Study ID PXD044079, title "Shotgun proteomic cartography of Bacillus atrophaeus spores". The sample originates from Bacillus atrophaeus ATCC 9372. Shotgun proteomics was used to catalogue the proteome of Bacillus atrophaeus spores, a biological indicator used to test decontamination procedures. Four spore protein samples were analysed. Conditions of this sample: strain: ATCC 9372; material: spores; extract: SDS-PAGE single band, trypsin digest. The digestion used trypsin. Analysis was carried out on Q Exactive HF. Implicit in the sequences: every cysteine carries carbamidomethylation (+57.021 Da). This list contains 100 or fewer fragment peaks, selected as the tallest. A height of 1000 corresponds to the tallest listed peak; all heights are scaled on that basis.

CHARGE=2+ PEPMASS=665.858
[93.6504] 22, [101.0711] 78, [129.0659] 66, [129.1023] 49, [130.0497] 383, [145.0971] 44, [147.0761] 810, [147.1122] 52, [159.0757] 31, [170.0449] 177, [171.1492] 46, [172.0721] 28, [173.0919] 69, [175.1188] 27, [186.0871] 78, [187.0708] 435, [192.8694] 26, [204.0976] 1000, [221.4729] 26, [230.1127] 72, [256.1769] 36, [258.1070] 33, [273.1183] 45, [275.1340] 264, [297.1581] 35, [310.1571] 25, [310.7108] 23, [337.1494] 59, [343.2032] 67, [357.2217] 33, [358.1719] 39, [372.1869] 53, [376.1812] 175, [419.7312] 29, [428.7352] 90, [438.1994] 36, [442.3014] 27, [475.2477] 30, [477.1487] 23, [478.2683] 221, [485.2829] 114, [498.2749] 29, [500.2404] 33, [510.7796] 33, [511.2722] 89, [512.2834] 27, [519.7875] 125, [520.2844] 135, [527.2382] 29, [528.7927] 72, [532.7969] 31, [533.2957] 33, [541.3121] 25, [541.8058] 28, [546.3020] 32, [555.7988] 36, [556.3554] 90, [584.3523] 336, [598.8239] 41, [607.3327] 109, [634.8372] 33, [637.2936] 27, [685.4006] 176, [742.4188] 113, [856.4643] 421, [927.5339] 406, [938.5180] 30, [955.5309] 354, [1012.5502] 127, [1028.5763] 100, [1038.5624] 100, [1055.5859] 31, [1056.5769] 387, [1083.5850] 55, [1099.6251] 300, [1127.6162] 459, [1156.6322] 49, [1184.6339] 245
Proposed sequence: RVTQVTGNVTAGQ (near certain, 99%)
PTMs: none
Chemical formula: C54H95N19O20
Monoisotopic mass: 1329.7001 Da
Intensity explained: 84%
Backbone bonds with an ion: 11 of 12
Stretches of unproven order: R1-V2
Matched peaks: 101.0711 [immonium Q], 129.0659 [y1-H2O+], 130.0497 [y1-NH3+], 145.0971 [int TA-CO], 147.0761 [y1+], 159.0757 [int TG], 172.0721 [int GN], 173.0919 [int TA], 186.0871 [y2-H2O+], 187.0708 [y2-NH3+], 204.0976 [y2+], 230.1127 [int TQ], 256.1769 [b2+], 258.1070 [y3-NH3+], 273.1183 [int TGN], 275.1340 [y3+], 343.2032 [b6++], 357.2217 [b3+], 358.1719 [y4-H2O+], 372.1869 [int VTGN], 376.1812 [y4+], 419.7312 [b8-H2O++], 428.7352 [b8++], 475.2477 [y5+], 478.2683 [b9++], 485.2829 [b4+], 519.7875 [b10-H2O++], 520.2844 [b10-NH3++], 528.7927 [b10++], 555.7988 [b11-NH3++], 556.3554 [a5+], 584.3523 [b5+], 685.4006 [b6+], 742.4188 [b7+], 856.4643 [b8+], 927.5339 [a9+], 955.5309 [b9+], 1028.5763 [a10+], 1038.5624 [b10-H2O+], 1056.5769 [b10+], 1099.6251 [a11+], 1127.6162 [b11+], 1184.6339 [b12+]